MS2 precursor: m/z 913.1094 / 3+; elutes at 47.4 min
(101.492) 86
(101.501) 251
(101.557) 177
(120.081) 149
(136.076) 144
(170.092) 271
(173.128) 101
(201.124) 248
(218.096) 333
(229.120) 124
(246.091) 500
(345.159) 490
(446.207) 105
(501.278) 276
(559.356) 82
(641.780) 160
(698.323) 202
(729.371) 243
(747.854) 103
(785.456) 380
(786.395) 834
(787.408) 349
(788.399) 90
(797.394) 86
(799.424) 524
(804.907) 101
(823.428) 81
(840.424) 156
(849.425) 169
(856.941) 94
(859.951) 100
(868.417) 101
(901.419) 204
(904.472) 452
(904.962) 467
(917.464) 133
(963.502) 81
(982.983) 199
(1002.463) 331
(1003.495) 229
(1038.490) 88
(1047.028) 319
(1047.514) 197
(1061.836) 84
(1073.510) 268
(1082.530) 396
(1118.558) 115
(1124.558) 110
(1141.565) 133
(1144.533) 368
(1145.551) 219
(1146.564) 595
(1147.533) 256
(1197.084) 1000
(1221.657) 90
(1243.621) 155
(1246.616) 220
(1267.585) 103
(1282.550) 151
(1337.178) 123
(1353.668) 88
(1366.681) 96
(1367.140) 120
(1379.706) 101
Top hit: NMVTGAAQMDGAILVVAATDGPMPQTR, carrying a sodium ion in place of a proton (+21.982 Da) at an undetermined site
Certainty: probable, 90%
Lower-ranked matches: none
Peak identities: 1197.084 = y24²⁺; 786.395 = y7; 1146.564 = y23²⁺; 246.091 = b2; 345.159 = b3; 1082.530 = y21²⁺; 1144.533 = y11; 218.096 = a2; 1002.463 = y9; 501.278 = y4; 1073.510 = y10; 201.124 = int(VT); 729.371 = y6; 1246.616 = y25²⁺; 901.419 = y8; 982.983 = y19²⁺; 1243.621 = y12; 1282.550 = b13; 917.464 = y18²⁺; 446.207 = b4; 173.128 = int(VT-CO); 1038.490 = y20-NH3²⁺

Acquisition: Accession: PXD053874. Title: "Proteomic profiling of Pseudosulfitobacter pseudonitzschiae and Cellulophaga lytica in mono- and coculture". The study's record names Cellulophaga lytica and Pseudosulfitobacter pseudonitzschiae. Experimental condition: material: cells from agar colonies; medium: RMAR agar (1.2% agar). The proteins underwent trypsin digestion. Fragmentation by HCD; spectra measured on Orbitrap Exploris 480.